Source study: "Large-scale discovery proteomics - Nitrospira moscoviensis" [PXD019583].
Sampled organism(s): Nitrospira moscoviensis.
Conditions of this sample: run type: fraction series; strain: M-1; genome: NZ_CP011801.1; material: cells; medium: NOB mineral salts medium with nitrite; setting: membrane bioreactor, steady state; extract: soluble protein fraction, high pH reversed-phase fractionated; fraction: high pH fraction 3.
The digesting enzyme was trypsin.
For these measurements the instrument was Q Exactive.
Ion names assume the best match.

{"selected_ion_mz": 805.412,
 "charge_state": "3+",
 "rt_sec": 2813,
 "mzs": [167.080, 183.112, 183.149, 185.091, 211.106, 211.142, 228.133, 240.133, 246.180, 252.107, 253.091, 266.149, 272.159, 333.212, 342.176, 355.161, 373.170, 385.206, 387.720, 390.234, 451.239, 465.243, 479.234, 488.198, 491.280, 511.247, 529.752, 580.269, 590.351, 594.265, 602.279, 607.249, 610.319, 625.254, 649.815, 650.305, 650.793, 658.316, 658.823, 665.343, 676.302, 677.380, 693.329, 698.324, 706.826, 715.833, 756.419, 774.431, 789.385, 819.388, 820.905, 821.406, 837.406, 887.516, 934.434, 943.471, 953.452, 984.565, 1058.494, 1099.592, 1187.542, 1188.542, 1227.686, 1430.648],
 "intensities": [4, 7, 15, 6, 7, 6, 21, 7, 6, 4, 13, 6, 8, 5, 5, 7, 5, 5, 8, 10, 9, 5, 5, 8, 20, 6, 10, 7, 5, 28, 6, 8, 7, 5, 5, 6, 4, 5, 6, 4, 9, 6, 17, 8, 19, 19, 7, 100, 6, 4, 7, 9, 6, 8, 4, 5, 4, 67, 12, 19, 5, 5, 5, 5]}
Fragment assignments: 167.080 [internal-PS-18], 183.149 [internal-PL-28], 185.091 [internal-PS], 211.106 [b2-17], 211.142 [internal-PL], 228.133 [b2], 246.180 [y2], 252.107 [internal-NH], 253.091 [internal-HD], 333.212 [y3], 342.176 [b3], 355.161 [internal-DEK-18], 373.170 [internal-DEK], 385.206 [internal-PSVT], 387.720 [y8^2], 390.234 [y4], 451.239 [a4], 465.243 [internal-HDVL], 479.234 [b4], 488.198 [internal-DEKD], 491.280 [y5], 529.752 [b9^2], 590.351 [y6], 594.265 [b5], 658.316 [b11^2], 658.823 [b11^2 13C], 676.302 [b6-17], 677.380 [y7], 693.329 [b6], 706.826 [b12-18^2], 715.833 [b12^2], 756.419 [y8-18], 774.431 [y8], 789.385 [b7-17], 820.905 [b14^2], 821.406 [b14^2 13C], 887.516 [y9], 943.471 [b8], 984.565 [y10], 1058.494 [b9], 1099.592 [y11], 1187.542 [b10], 1188.542 [b10 13C], 1227.686 [y12], 1430.648 [b12]
Rank 1: LNNHDVLHDEKDPLPSVTGSVK (secure, 99%)
Formula: C104H168N30O36
Share of listed intensity explained: 83%
Bonds covered: 18 of 21
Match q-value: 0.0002
From protein: fructose-bisphosphate aldolase (fbaB, A0A0K2GFX6)
Neutral mass: 2413.214 Da
Residues the ladder does not order: L1-N2, L7-H8, V21-K22